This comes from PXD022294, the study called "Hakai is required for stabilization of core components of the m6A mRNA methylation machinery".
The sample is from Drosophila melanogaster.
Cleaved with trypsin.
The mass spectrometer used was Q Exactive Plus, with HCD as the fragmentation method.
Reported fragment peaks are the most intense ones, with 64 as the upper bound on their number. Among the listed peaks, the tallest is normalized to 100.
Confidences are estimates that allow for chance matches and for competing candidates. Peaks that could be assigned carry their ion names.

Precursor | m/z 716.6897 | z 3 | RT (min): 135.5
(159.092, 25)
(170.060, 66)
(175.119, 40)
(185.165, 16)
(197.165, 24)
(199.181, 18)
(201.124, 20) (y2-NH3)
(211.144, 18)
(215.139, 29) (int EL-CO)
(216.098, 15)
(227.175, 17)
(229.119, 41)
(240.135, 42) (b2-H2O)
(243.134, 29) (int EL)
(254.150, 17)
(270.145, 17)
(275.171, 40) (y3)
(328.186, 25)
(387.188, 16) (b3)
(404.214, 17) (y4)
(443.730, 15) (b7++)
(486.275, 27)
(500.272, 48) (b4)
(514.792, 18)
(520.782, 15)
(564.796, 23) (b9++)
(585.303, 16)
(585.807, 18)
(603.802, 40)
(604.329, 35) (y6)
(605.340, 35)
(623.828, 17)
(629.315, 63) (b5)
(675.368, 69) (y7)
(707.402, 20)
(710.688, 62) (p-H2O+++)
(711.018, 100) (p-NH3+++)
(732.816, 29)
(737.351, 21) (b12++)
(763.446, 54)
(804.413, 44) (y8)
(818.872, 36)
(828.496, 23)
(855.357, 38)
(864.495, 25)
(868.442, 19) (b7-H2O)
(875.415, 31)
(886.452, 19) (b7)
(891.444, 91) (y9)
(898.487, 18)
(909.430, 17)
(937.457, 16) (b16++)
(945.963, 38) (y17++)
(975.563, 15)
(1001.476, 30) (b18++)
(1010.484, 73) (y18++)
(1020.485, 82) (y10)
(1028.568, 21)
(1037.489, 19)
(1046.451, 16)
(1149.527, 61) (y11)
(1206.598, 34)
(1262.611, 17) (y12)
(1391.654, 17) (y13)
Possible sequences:
  KEELEKEIEESEASIEGAK (prob. 99%)
Mass error: -0.4 ppm
Share of listed intensity explained: 55%
Backbone bonds with an ion: 16 of 18
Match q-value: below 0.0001
Protein's organism: Drosophila melanogaster
Observed mass: 2147.047 Da
Stretches of unproven order: S14-I15, G17-A18